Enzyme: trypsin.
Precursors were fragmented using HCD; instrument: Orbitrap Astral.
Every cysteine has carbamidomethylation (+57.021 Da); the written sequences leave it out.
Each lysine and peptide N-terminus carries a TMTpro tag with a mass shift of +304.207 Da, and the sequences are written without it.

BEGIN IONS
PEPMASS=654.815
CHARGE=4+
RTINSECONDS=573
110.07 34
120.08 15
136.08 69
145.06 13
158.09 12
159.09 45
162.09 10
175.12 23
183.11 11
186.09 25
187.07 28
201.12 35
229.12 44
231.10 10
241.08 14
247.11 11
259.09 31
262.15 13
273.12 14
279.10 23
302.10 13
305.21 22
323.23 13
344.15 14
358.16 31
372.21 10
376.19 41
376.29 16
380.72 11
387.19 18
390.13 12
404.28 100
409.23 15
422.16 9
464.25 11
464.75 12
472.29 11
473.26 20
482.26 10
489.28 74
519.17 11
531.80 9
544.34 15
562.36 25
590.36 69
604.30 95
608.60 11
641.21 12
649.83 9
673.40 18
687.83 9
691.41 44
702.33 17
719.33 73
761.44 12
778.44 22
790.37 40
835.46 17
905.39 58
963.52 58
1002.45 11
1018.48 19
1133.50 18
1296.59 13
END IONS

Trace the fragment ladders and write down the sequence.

The precursor, m/z 654.815 with charge state 4+, has neutral mass 2615.231 Da.

y ions, from the C-terminus, starting at water plus a proton (19.018):
y1 175.12: +156.10 = R
y2 262.15: +87.03 = S
y3 376.19: +114.04 = N
y4 489.28: +113.09 = L/I
y5 604.30: +115.02 = D
y6 719.33: +115.03 = D
y7 790.37: +71.04 = A
y8 905.39: +115.02 = D
y9 1018.48: +113.09 = L/I
y10 1133.50: +115.02 = D
Delta (MH+ - last y): 1482.74 = a gap, not read here

The b-ion series, read from the N-terminus, with a start of 1.007 (one proton):
b1 404.28: +403.27 = V with the terminal +304.21
b2 590.36: +186.08 = W
b3 691.41: +101.05 = T
b4 778.44: +87.03 = S
b5 835.46: +57.02 = G
b6 963.52: +128.06 = Q

Between the cleavages of b 963.52 and y 1133.50, by the precursor mass: 520.23 = a gap, not read here

These steps get as far as VWTSGQ[520.23]DLDADDLNSR, leaving the gaps open. I and L are not distinguished.

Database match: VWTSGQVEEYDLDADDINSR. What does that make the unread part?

VEEY accounts for the 520.23 gap (calc. 520.217).
Whole peptide: calculated 2615.231 Da, measured 2615.231.

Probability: 99%
Explained peaks: imm(Y) 136.08, int. SG 145.06, y1-NH3 158.09, imm(W) 159.09, y1 175.12, int. GQ 186.09, int. DA 187.07, int. VE-CO 201.12, int. VE 229.12, int. EE-CO 231.10, int. EE-H2O 241.08, int. EE 259.09, y2 262.15, int. SGQ 273.12, int. YD 279.10, int. DAD 302.10, cleaved tag 305.21, int. DLD 344.15, int. VEE 358.16, y3 376.19, a1 376.29, b1 404.28, int. EEY 422.16, y4 489.28, b2 590.36, y5 604.30, b3-H2O 673.40, b3 691.41, y6 719.33, b4 778.44, y7 790.37, b5 835.46, y8 905.39, b6 963.52, y9 1018.48, y10 1133.50